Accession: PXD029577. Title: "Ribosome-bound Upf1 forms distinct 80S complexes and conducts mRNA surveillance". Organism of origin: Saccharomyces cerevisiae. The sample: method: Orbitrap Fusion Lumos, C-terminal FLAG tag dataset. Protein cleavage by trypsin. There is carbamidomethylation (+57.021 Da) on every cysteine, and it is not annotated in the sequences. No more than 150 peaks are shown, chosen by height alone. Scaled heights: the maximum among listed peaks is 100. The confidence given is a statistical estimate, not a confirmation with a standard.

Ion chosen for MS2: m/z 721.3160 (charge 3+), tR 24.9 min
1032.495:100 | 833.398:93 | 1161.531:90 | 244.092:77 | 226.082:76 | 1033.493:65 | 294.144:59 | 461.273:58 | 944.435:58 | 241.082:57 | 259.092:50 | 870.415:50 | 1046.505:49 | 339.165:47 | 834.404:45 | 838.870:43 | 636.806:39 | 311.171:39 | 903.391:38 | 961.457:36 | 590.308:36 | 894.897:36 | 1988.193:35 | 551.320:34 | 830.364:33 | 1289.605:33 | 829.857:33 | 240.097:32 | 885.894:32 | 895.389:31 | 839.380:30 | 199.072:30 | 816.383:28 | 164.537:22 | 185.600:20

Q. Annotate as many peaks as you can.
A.
461.27	y4
590.31	y5 +E
833.40	y7 +NE
961.46	y8 +Q
1032.50	y9 +A
1161.53	y10 +E
1289.61	y11 +Q
838.87	y14++ +EEE
903.39	y15++ +E
244.09	b2 +EN
816.38	y7-NH3
944.44	y8-NH3
829.86	y14-H2O++
226.08	b2-H2O
339.17	b3-H2O
241.08	int. EE-H2O
259.09	int. EE
830.36	y14-H2O++ isotope
834.40	y7 isotope
1033.49	y9 isotope

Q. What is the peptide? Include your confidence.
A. ENLEEEEQEAQNEEGKEK
Certainty: 99%